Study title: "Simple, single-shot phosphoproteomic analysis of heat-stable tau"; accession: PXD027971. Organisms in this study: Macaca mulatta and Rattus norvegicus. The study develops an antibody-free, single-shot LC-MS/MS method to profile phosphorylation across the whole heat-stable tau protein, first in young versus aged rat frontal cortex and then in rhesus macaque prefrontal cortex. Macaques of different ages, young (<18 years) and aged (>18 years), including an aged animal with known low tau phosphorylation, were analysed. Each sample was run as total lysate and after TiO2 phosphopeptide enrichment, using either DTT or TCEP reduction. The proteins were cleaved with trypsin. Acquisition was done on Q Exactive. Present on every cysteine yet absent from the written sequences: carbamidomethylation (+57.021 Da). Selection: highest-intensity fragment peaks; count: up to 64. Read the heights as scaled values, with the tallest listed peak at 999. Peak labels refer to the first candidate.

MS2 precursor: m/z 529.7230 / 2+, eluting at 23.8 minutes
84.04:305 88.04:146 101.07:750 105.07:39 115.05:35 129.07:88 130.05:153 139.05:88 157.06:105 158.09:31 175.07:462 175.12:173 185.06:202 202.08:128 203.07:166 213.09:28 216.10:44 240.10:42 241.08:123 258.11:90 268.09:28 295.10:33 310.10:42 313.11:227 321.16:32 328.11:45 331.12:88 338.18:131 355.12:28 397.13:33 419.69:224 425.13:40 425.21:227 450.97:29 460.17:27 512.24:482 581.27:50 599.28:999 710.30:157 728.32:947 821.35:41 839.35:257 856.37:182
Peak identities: 175.12: y1 +R | 338.18: y2 +Y | 425.21: y3 +S | 512.24: y4 +S | 599.28: y5 +S | 728.32: y6 +E | 856.37: y7 +Q | 203.07: b2 +DS | 331.12: b3 +Q | 460.17: b4 +E | 158.09: y1-NH3 | 321.16: y2-NH3 | 581.27: y5-H2O | 710.30: y6-H2O | 839.35: y7-NH3 | 419.69: y7-H2O++ | 185.06: b2-H2O | 313.11: b3-H2O | 88.04: a1 | 175.07: a2 | 216.10: int. SQ | 240.10: int. QE-H2O | 258.11: int. QE | 84.04: imm. E-H2O | 101.07: imm. Q
Proposed peptide: DSQESSSYR
Reliability: firm
PTMs: none
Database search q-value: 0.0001
Measured neutral mass: 1057.431 Da